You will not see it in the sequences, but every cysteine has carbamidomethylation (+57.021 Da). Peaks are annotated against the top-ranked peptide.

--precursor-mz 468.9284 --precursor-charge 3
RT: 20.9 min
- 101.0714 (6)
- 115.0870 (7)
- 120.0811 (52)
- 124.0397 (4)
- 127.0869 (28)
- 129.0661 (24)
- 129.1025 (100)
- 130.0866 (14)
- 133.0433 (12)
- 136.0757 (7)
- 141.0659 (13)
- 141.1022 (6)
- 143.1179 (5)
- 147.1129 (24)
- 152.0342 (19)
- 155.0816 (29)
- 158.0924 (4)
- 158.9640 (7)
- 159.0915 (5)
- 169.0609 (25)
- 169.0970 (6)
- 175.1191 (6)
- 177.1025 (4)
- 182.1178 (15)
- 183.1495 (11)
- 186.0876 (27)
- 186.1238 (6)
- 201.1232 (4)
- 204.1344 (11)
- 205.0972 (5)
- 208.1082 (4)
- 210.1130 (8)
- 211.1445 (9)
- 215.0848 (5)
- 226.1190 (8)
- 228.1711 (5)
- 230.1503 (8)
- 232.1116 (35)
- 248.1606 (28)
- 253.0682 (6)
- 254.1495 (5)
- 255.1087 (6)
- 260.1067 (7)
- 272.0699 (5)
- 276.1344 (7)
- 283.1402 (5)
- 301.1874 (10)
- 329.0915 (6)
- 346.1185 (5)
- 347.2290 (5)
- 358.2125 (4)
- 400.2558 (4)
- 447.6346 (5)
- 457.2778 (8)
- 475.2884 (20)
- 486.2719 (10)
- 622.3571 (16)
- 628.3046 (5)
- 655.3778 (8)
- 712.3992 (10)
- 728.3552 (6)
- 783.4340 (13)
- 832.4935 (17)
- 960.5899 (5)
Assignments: y1 at 147.1129; y2 at 248.1606; y3 at 347.2290; y5 at 475.2884; y6 at 622.3571; y8 at 832.4935; y9 at 960.5899; b2 at 186.0876; b3 at 346.1185; y1-H2O at 129.1025; y1-NH3 at 130.0866; y2-H2O at 230.1503; y4-H2O at 400.2558; y4-NH3 2+ at 201.1232; y5-H2O at 457.2778; b2-NH3 at 169.0609; b3-NH3 at 329.0915; a2 at 158.0924; int. FGA at 276.1344; int. PLF at 358.2125; int. PLFGA at 486.2719; Imm-Q at 101.0714; Imm-F at 120.0811; Imm-C(cam) at 133.0433
Sequence: GQCVKPLFGAVTK
Confidence: confident, 99%
Modified residues: only the fixed ones
Theoretical neutral mass: 1403.7595 Da
Matched intensity: 52%
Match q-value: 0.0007
Species: Equus caballus
Measured neutral mass: 1403.763 Da
Order taken from the database: G1-Q2, P6-L7, G9-A10

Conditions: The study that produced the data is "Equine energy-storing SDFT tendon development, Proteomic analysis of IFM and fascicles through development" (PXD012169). The biological material was derived from Equus caballus. The sample: material: superficial digital flexor tendon interfascicular matrix. Proteins were digested with trypsin. Measured on Q Exactive.